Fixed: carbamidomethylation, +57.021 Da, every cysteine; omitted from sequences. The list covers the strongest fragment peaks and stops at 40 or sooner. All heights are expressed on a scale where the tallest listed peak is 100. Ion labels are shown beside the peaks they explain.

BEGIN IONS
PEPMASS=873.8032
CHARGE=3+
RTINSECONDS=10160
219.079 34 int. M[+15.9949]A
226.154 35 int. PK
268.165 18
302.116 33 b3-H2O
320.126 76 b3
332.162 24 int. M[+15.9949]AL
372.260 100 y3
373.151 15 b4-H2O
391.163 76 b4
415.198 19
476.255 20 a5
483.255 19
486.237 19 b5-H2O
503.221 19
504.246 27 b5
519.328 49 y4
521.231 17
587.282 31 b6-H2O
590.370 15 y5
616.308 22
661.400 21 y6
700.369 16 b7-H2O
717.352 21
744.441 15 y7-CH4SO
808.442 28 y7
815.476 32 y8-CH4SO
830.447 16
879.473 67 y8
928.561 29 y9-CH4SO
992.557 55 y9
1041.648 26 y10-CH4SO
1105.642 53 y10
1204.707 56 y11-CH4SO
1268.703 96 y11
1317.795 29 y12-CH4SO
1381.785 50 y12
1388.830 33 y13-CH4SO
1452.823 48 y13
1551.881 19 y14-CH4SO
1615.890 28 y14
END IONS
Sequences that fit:
- ATM[+15.9949]ALTLGGTAYAIYLLAM[+15.9949]AAFPKK: very strong, 99%
Elemental formula: C121H195N27O33S2; Share of listed intensity explained: 89%; Cleavages seen: 15 of 24; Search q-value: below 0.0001; Protein match: Cytochrome c oxidase subunit 7A2, mitochondrial (Cox7a2, P48771); Residues: 57-81; Species: Mus musculus; Precursor neutral mass: 2618.388 Da

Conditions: Biological source: Mus musculus. Protease used: trypsin. Precursors were fragmented using HCD; instrument: Q Exactive Plus.